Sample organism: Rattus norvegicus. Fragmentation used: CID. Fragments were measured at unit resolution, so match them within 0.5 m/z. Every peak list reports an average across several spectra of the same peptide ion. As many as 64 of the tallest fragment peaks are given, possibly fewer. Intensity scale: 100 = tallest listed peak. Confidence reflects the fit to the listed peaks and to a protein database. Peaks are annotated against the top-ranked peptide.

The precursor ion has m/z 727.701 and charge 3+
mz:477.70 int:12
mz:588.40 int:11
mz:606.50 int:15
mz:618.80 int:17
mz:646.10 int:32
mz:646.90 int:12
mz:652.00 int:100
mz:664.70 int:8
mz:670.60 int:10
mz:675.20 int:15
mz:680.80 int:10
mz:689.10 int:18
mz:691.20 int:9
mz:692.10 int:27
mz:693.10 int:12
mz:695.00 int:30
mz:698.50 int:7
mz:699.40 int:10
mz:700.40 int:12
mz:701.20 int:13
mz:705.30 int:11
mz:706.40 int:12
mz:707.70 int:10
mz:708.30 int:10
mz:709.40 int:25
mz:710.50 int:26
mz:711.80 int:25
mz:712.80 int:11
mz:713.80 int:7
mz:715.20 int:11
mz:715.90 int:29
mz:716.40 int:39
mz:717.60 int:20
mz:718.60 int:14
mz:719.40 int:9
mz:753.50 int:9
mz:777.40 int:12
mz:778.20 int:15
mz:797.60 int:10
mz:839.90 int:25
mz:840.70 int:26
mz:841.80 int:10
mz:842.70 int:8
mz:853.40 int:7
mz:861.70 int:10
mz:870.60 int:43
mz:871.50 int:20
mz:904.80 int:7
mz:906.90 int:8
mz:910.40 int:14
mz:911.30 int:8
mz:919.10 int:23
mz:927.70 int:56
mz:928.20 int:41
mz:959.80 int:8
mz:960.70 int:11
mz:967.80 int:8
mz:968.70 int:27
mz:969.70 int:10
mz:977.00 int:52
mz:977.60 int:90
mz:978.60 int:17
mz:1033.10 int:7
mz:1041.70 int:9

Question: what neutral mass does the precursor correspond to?
2180.081 Da, obtained as 3 × (m/z − 1.00728).

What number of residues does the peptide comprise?
19 residues.

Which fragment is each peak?
652.00 y17^3; 927.70 y16^2; 977.00 y17^2; 870.60 y15^2; 716.40 y6; 695.00 y18^3; 717.60 y6 13C; 606.50 y10^2; 777.40 y13^2; 960.70 b17^2; 588.40 y5; 699.40 y6-17; 861.70 b15^2 or y15-18^2; 797.60 b14^2; 1041.70 y18^2; 664.70 b12^2; 853.40 y7; 698.50 y6-18

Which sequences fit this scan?
  VEVNGENVEKETHQQVVSR, probability 99%

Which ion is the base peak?
The identity of the m/z 652.00 peak is y17^3: the last 17 residues (VNGENVEKETHQQVVSR), charge 3+.

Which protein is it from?
Na(+)/H(+) exchange regulatory cofactor NHE-RF1 (Nherf1, Q9JJ19), residues 60 to 78.